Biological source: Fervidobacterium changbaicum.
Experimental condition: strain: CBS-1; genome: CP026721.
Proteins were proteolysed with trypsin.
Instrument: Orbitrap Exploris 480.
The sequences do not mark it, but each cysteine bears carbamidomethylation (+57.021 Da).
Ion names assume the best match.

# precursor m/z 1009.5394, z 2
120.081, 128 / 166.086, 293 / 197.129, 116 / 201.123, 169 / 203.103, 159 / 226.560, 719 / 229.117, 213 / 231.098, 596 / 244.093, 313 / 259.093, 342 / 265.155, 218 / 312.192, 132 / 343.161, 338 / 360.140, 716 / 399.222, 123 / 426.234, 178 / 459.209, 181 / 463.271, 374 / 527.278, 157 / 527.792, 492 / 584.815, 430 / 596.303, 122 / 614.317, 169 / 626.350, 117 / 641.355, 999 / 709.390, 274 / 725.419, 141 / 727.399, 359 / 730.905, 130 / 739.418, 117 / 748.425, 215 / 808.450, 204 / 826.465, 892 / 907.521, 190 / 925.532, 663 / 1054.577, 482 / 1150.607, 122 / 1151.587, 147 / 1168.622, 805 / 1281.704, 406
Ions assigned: 166.086 (y1 +F), 265.155 (y2 +V), 312.192 (b3 +TPL), 399.222 (b4 +S), 527.278 (b6 +GA), 614.317 (b7 +S), 727.399 (b8 +I), 826.465 (b9 +V), 925.532 (b10 +V), 1054.577 (b11 +E), 1168.622 (b12 +N), 1281.704 (b13 +L), 596.303 (b7-H2O), 709.390 (b8-H2O), 808.450 (b9-H2O), 907.521 (b10-H2O), 1150.607 (b12-H2O), 1151.587 (b12-NH3), 201.123 (internal LS), 203.103 (internal TE-CO), 229.117 (internal VE), 231.098 (internal TE), 244.093 (internal EN), 259.093 (internal EE), 343.161 (internal VEN), 360.140 (internal TEE), 426.234 (internal PLSGA), 459.209 (internal TEEV), 120.081 (F immonium)
ID: TPLSGASIVVENLLTEEVF
Probability: 99%
Alternatives: none in contention
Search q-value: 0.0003
Protein: Peptidase S8 (CBS1_04240, A0ABX5QRB4)
Location: 582-600
Order taken from the database: T1-L3, G5-A6, L14-E17